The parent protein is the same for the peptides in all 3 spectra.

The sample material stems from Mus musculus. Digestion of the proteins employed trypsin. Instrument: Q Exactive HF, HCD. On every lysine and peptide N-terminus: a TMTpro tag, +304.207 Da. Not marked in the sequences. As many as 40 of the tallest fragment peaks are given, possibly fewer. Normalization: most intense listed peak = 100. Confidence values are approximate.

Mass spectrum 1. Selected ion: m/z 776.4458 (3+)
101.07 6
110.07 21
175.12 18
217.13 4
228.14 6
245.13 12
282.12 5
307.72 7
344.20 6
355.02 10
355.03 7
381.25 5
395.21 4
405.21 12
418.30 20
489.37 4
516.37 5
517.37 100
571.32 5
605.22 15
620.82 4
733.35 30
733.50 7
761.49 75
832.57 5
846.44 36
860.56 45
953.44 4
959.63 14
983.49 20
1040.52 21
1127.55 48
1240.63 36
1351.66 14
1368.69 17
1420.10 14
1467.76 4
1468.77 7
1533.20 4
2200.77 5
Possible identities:
1) LVPFVVQLSGHLAQETER: 99%
Ions assigned:
* 175.12 = y1
* 405.21 = y3
* 733.35 = y6
* 846.44 = y7
* 983.49 = y8
* 1040.52 = y9
* 1127.55 = y10
* 1240.63 = y11
* 620.82 = y11 2+
* 1368.69 = y12
* 1467.76 = y13
* 418.30 = b1
* 517.37 = b2
* 761.49 = b4
* 860.56 = b5
* 959.63 = b6
* 1351.66 = y12-NH3
* 489.37 = a2
* 733.50 = a4
* 832.57 = a5
* 217.13 = internal PF-CO
* 228.14 = internal VQ
* 245.13 = internal PF
* 282.12 = internal SGH
* 344.20 = internal VPF
* 395.21 = internal LSGH
* 571.32 = internal PFVVQ
* 101.07 = immonium Q
* 110.07 = immonium H
* 1468.77 = y13 isotope

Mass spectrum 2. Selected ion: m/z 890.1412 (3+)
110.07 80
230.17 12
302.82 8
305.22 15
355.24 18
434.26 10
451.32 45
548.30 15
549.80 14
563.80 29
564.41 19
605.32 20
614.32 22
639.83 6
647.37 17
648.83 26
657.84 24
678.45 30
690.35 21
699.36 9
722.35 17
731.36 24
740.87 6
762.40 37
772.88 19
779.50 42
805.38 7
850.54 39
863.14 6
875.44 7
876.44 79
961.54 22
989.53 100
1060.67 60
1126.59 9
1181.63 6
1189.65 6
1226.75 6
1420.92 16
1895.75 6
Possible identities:
1) ENVDNLHTSM[Oxidation]M[Oxidation]PLATNLK: 99%
Ions assigned:
* 451.32 = y1
* 564.41 = y2
* 678.45 = y3
* 779.50 = y4
* 850.54 = y5
* 1060.67 = y7
* 434.26 = b1
* 548.30 = b2
* 647.37 = b3
* 762.40 = b4
* 876.44 = b5
* 989.53 = b6
* 1126.59 = b7
* 563.80 = b7 2+
* 614.32 = b8 2+
* 657.84 = b9 2+
* 731.36 = b10 2+
* 605.32 = b8-H2O 2+
* 648.83 = b9-H2O 2+
* 722.35 = b10-H2O 2+
* 961.54 = a6
* 110.07 = immonium H
* 305.22 = tag ion

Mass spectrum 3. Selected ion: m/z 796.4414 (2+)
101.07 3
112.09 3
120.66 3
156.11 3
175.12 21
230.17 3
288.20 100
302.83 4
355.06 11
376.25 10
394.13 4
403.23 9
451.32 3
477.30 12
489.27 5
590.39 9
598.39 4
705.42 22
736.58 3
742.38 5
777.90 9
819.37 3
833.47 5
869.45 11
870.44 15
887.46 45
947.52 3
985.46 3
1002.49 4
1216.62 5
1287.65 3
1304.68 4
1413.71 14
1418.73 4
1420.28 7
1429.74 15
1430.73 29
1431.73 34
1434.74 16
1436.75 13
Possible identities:
1) ATIDQNLEDLR: 99%
Ions assigned:
* 175.12 = y1
* 288.20 = y2
* 403.23 = y3
* 887.46 = y7
* 1002.49 = y8
* 1216.62 = y10
* 376.25 = b1
* 477.30 = b2
* 590.39 = b3
* 705.42 = b4
* 833.47 = b5
* 947.52 = b6
* 1304.68 = b9
* 742.38 = y6-NH3
* 869.45 = y7-H2O
* 870.44 = y7-NH3
* 985.46 = y8-NH3
* 1287.65 = b9-NH3
* 101.07 = immonium Q
* 112.09 = immonium R-NH3

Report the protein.
Apolipoprotein A-IV (Apoa4, P06728).

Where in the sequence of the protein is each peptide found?
LVPFVVQLSGHLAQETER (80-97), ENVDNLHTSMMPLATNLK (170-187), ATIDQNLEDLR (210-220).

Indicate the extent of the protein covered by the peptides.
47 of 395 residues; coverage 12%.